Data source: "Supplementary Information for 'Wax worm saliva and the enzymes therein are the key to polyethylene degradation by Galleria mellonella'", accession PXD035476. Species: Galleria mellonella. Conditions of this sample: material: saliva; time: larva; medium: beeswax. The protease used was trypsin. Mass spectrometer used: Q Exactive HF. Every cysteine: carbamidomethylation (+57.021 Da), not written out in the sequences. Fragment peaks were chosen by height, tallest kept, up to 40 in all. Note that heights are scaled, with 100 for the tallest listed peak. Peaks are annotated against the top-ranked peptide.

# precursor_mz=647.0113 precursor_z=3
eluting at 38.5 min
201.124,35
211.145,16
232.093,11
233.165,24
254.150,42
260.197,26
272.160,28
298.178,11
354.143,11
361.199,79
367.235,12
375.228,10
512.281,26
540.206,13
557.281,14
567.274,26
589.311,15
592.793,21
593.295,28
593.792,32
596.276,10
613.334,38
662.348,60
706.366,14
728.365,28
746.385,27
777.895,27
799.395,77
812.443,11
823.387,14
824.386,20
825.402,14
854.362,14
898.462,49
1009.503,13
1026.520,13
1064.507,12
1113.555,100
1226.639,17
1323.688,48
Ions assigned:
y2 +LK	260.20
y3 +D	375.23
y4 +H	512.28
y5 +T	613.33
y6 +D	728.37
y7 +A	799.40
y8 +V	898.46
y9 +Q	1026.52
y10 +S	1113.56
y10^2	557.28
y11 +I	1226.64
y12 +P	1323.69
y12^2	662.35
y15^2 +SGS	777.90
b3 +AIS	272.16
y9-NH3	1009.50
b3-H2O	254.15
b4-H2O	367.24
int. IS	201.12
int. PI	211.15
int. SGS	232.09
int. SPI	298.18
int. DTH	354.14
Assignment: AISISGSPISQVADTHDLK
Posterior probability: 0.99
Modified residues: none
Molecular formula: C83H139N23O30
Monoisotopic mass: 1938.0058 Da
Bond coverage: 13 of 18
From protein: Carboxylic ester hydrolase (LOC113514898, A0ABM3MDP7)
Location: 239-257
Observed mass: 1938.012 Da
Order taken from the database: A1-S3, S5-S7, L18-K19